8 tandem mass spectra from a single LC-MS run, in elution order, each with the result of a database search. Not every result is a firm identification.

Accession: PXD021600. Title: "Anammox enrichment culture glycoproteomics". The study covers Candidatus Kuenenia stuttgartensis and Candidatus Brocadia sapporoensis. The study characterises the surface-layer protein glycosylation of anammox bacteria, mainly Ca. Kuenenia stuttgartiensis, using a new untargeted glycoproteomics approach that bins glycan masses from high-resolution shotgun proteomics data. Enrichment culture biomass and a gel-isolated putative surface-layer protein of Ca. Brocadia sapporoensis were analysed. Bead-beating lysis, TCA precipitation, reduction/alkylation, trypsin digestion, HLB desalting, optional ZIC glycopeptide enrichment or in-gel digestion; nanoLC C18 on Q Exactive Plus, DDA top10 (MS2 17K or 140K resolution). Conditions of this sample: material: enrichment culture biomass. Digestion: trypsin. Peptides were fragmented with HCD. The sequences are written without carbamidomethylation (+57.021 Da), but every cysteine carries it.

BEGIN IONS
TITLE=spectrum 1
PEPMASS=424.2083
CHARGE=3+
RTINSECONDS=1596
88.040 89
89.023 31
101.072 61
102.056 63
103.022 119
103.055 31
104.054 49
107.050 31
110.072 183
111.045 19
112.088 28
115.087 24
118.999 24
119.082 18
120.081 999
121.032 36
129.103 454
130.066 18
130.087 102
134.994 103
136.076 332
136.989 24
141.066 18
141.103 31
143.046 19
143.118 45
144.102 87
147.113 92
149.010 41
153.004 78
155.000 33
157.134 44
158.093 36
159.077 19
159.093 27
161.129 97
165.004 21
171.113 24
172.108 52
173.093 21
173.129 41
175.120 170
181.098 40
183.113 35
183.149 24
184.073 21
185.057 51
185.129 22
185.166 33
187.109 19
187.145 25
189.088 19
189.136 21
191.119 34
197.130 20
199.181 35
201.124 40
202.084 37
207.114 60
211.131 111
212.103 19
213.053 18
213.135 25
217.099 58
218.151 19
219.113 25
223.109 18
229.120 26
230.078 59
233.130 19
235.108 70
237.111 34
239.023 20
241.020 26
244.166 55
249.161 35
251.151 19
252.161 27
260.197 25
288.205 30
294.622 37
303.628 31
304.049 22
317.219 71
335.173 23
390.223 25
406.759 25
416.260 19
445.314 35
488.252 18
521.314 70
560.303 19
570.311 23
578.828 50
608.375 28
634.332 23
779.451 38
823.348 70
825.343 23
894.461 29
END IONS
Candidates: no peptide assigned
Precursor neutral mass: 1269.603 Da

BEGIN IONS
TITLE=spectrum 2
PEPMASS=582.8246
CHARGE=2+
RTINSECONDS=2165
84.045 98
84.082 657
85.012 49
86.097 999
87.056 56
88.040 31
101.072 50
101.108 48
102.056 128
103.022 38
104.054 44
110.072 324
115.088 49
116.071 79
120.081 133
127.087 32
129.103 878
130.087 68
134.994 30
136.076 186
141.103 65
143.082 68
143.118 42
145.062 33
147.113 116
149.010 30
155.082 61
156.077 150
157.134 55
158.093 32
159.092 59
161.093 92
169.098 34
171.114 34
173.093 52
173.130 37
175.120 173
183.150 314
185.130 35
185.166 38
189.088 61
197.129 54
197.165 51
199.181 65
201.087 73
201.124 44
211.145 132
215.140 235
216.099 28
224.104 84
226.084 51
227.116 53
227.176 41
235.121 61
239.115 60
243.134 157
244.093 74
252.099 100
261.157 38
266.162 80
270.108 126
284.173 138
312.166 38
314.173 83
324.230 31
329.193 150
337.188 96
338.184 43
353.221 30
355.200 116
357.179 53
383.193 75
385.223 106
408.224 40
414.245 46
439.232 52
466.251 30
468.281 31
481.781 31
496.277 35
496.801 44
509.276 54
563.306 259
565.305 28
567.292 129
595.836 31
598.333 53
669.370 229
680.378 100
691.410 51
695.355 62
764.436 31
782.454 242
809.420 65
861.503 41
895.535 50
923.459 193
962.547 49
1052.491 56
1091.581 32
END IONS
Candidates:
1. N(deam)GPILANVTHK | very high, 98%
Chemical formula: C51H85N15O16 | Explained intensity: 47% | Backbone bonds with an ion: 8 of 10 | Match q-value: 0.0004 | Precursor neutral mass: 1163.635 Da
Annotated peaks: 86.10 -> L/I immonium | 129.10 -> y1-18 | 84.08 -> K-17 immonium | 110.07 -> H immonium | 782.45 -> y7 | 669.37 -> y6 | 284.17 -> y2 | 270.11 -> b3 | 355.20 -> a4 | 147.11 -> y1 | 385.22 -> y3 | 252.10 -> b3-18 | 266.16 -> y2-18 | 383.19 -> b4 | 130.09 -> y1-17 | 87.06 -> N immonium | 598.33 -> y5 | 895.54 -> y8 | 101.11 -> K immonium | 496.80 -> y9^2 | 338.18 -> VTH internal | 496.28 -> b5 | 145.06 -> a2 | 764.44 -> y7-18 | 468.28 -> a5 | 324.23 -> PIL internal | 88.04 -> a1

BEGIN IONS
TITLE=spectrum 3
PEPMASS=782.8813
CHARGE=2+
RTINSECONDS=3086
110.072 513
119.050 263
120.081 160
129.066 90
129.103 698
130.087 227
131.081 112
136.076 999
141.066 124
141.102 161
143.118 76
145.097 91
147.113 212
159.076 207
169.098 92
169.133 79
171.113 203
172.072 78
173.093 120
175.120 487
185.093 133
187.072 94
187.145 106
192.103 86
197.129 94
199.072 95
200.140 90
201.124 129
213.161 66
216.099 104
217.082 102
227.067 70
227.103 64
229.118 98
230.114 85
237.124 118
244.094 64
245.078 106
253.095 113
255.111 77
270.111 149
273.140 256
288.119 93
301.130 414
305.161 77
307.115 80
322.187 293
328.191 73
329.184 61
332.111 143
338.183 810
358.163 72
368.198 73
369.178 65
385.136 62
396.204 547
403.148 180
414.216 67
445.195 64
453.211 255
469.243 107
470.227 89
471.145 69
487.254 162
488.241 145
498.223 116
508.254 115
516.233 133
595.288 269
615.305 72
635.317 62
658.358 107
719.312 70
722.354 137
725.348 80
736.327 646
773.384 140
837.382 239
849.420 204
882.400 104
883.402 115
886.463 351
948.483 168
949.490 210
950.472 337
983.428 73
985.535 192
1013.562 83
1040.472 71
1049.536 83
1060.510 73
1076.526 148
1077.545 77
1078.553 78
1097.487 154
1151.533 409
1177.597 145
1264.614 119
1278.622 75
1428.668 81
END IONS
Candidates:
1. ASEDLVIN(deam)SGNM(ox)GIK | very high, 99%
Chemical formula: C64H109N17O26S | Explained intensity: 25% | Backbone bonds with an ion: 9 of 14 | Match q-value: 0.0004 | Precursor neutral mass: 1563.748 Da
Annotated peaks: 129.10 -> y1-18 | 886.46 -> y9-64 | 950.47 -> y9 | 837.38 -> y8 | 130.09 -> y1-17 | 147.11 -> y1 | 159.08 -> b2 | 985.54 -> y10-64 | 403.15 -> b4 | 270.11 -> b3-18 | 488.24 -> a5 | 773.38 -> y8-64 | 722.35 -> y7 | 516.23 -> b5 | 141.07 -> b2-18 | 498.22 -> b5-18 | 131.08 -> a2 | 658.36 -> y7-64 | 288.12 -> b3 | 1049.54 -> y10 | 615.31 -> b6 | 635.32 -> y6 | 385.14 -> b4-18

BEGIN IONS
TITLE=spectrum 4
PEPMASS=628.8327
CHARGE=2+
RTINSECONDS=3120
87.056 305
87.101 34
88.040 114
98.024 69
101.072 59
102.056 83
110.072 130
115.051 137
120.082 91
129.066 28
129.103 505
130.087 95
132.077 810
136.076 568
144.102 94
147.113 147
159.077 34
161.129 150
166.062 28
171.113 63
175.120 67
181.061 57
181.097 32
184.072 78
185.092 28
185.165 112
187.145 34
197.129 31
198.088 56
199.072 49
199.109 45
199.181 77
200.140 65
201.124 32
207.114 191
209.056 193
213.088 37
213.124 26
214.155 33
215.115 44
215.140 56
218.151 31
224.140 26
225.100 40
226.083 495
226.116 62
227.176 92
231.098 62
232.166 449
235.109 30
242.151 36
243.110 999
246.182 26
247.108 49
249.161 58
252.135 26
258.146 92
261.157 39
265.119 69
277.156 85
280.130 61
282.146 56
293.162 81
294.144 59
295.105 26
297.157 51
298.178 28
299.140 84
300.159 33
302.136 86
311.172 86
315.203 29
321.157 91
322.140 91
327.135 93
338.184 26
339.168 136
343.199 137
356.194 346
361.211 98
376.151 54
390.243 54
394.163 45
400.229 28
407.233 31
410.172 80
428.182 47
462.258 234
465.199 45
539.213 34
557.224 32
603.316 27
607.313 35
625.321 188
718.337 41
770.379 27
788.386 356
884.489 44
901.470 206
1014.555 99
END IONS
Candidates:
1. NQLIYYTE(me)AK | moderate, 80%
Precursor neutral mass: 1255.651 Da
Annotated peaks: 243.11 -> b2 | 136.08 -> Y immonium | 129.10 -> y1-18 | 226.08 -> b2-17 | 788.39 -> y6 | 356.19 -> b3 | 87.06 -> a1 | 462.26 -> y4 | 901.47 -> y7 | 625.32 -> y5 | 147.11 -> y1 | 343.20 -> y3-18 | 339.17 -> b3-17 | 1014.56 -> y8 | 361.21 -> y3 | 130.09 -> y1-17 | 327.14 -> YY internal | 227.18 -> LI internal | 277.16 -> IY internal | 299.14 -> YY-28 internal | 410.17 -> YYT-18 internal | 199.18 -> LI-28 internal | 265.12 -> YT internal | 200.14 -> y2-18 | 101.07 -> Q immonium | 249.16 -> IY-28 internal | 390.24 -> LIY internal | 247.11 -> YT-18 internal | 428.18 -> YYT internal | 215.12 -> a2 | 225.10 -> b2-18 | 242.15 -> QL internal | 607.31 -> y5-18 | 214.16 -> QL-28 internal | 201.12 -> y2-17 | 218.15 -> y2 | 770.38 -> y6-18 | 338.18 -> b3-18

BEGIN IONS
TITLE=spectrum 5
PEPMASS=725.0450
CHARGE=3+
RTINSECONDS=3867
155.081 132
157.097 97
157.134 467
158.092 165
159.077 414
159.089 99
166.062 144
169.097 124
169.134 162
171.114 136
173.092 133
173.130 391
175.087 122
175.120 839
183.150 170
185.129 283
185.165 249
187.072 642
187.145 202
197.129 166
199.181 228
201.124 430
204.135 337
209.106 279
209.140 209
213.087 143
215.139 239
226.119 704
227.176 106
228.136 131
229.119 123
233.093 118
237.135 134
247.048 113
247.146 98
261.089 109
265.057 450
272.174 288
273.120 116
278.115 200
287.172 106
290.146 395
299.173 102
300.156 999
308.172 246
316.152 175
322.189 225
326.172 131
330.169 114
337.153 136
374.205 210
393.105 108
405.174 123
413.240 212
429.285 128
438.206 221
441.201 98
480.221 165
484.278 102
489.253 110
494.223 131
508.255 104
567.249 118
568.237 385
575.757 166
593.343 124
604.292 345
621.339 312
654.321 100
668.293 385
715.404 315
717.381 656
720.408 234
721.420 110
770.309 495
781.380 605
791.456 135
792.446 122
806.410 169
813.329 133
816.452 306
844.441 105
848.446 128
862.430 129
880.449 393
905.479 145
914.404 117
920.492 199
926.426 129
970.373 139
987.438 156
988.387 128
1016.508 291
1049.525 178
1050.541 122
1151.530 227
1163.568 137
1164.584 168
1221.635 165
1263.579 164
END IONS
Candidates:
1. DALLAHVAEENKVITESM(ox)GK picked at isotope +2 | very high, 99%
Chemical formula: C92H155N25O33S | Explained intensity: 35% | Backbone bonds with an ion: 15 of 19 | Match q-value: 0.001 | Protein's organism: Kuenenia stuttgartiensis | Precursor neutral mass: 2172.113 Da (M+2 peak)
Annotated peaks: 300.16 -> b3 | 717.38 -> y7-64 | 187.07 -> b2 | 781.38 -> y7 | 159.08 -> a2 | 880.45 -> y8 | 668.29 -> y6 | 604.29 -> y6-64 | 204.14 -> y2 | 621.34 -> b6 | 816.45 -> y8-64 | 308.17 -> AHV internal | 720.41 -> b7 | 322.19 -> LAH internal | 438.21 -> y4 | 413.24 -> b4 | 374.21 -> y4-64 | 920.49 -> b9 | 1049.53 -> b10 | 1163.57 -> b11 | 862.43 -> y8-18 | 593.34 -> a6 | 567.25 -> y5 | 287.17 -> y3-64 | 484.28 -> b5

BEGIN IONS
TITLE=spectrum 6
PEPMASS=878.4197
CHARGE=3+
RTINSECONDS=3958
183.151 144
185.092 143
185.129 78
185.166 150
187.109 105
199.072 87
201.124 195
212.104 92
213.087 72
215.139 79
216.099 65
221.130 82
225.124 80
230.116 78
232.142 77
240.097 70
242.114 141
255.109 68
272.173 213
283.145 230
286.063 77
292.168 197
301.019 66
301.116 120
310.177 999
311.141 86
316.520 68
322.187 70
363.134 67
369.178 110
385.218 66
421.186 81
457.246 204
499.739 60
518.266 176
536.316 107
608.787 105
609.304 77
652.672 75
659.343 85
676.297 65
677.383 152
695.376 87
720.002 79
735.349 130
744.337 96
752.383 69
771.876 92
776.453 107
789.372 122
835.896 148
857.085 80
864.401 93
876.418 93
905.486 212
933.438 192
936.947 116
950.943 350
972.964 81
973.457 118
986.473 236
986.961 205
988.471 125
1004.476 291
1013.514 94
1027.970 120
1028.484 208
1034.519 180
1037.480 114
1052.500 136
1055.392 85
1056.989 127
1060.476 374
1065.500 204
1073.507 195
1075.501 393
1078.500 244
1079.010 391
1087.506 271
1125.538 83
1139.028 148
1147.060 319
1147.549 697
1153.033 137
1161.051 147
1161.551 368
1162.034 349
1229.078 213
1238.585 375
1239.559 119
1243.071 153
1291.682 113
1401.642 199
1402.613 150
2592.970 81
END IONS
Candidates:
1. VSMQDDRLDRPVEETEATTFYK picked at isotope +3 | high, 90%
Chemical formula: C112H176N30O41S | Explained intensity: 27% | Backbone bonds with an ion: 8 of 21 | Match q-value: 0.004 | Precursor neutral mass: 2632.237 Da (M+3 peak)
Annotated peaks: 310.18 -> y2 | 1079.01 -> b19-18^2+i | 1060.48 -> b9 | 1161.55 -> b20^2+i | 950.94 -> b16^2 | 1087.51 -> b19^2 | 1078.50 -> b19-18^2 | 457.25 -> y3 | 292.17 -> y2-18 | 835.90 -> b14^2 | 1161.05 -> b20^2 | 608.79 -> b10^2 | 187.11 -> b2 | 659.34 -> y5 | 385.22 -> DRL internal

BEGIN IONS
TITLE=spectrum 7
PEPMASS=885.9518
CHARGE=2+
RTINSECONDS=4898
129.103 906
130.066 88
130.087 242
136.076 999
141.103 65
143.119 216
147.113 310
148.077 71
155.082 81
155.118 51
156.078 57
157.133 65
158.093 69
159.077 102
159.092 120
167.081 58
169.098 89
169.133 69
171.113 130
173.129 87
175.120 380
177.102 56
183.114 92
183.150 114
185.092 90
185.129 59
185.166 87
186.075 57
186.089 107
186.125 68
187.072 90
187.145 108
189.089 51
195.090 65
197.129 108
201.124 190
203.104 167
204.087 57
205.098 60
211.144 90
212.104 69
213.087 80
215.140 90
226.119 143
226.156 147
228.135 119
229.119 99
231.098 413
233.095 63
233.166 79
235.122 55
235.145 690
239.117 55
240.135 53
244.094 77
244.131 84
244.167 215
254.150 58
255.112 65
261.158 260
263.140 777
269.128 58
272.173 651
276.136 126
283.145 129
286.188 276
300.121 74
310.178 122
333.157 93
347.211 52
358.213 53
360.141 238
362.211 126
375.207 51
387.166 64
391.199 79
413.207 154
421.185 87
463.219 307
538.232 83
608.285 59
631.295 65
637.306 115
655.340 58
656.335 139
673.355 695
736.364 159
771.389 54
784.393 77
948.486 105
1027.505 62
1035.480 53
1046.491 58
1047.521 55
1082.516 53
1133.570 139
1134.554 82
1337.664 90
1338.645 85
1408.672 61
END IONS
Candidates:
1. VYVAGFGQFQPISDNK picked at isotope +1 | very high, 99%
Chemical formula: C82H120N20O24 | Explained intensity: 45% | Backbone bonds with an ion: 9 of 15 | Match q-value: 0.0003 | Protein's organism: Kuenenia stuttgartiensis | Precursor neutral mass: 1769.889 Da (M+1 peak)
Annotated peaks: 136.08 -> Y immonium | 129.10 -> y1-18 | 263.14 -> b2 | 673.36 -> y6 | 235.15 -> a2 | 147.11 -> y1 | 463.22 -> y4 | 261.16 -> y2 | 130.09 -> y1-17 | 413.21 -> PISD internal | 1133.57 -> y10 | 656.34 -> y6-17 | 276.14 -> AGF internal | 362.21 -> b3 | 228.14 -> VAG internal | 948.49 -> y8 | 333.16 -> FGQ internal | 1337.66 -> y12 | 244.13 -> y2-17 | 391.20 -> YVAG internal | 784.39 -> y7-17 | 655.34 -> y6-18 | 375.21 -> VAGF internal

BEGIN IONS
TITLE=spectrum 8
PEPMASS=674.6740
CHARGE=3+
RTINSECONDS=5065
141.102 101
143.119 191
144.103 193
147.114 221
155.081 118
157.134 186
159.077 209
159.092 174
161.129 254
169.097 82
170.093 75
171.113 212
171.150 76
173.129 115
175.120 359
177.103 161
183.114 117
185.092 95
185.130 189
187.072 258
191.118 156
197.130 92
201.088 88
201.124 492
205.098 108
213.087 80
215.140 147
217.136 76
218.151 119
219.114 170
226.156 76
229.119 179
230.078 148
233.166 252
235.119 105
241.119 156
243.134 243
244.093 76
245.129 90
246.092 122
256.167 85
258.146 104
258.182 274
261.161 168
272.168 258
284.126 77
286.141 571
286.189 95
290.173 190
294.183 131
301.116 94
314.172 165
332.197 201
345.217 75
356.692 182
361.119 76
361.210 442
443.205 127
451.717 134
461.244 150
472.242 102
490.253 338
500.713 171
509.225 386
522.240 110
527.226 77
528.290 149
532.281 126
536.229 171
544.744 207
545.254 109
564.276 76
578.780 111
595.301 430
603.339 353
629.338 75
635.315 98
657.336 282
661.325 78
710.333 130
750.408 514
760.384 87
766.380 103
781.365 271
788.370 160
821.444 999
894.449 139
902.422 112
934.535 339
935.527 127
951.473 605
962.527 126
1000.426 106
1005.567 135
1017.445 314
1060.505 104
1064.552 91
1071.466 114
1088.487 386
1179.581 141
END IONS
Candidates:
1. RKNEEMNDAIAFLEAEK(me) | moderate, 80%
2. RKNEEMNDAIAFLEAE(me)K | very low, 10%
Positional isomers that this scan does not fully resolve.
Protein's organism: Kuenenia stuttgartiensis | Precursor neutral mass: 2021.000 Da
Annotated peaks, taking the likeliest candidate: 821.44 -> y7 | 750.41 -> y6 | 361.21 -> y3 | 509.23 -> b8^2 | 1088.49 -> b9 | 603.34 -> y5 | 934.54 -> y8 | 490.25 -> y4 | 1017.45 -> b8 | 657.34 -> b5 | 161.13 -> y1 | 544.74 -> b9^2 | 332.20 -> IAF internal | 144.10 -> y1-17 | 143.12 -> y1-18 | 290.17 -> y2 | 536.23 -> b9-17^2 | 500.71 -> b8-17^2 | 314.17 -> LEA internal | 788.37 -> b6 | 461.24 -> AFLE internal | 528.29 -> b4 | 1005.57 -> y9 | 451.72 -> b7^2 | 710.33 -> b12^2 | 443.21 -> b7-17^2 | 1071.47 -> b9-17 | 902.42 -> b7 | 1000.43 -> b8-17 | 472.24 -> y4-18 | 301.12 -> NDA internal | 760.38 -> a6 | 256.17 -> AIA internal | 361.12 -> MND internal | 629.34 -> a5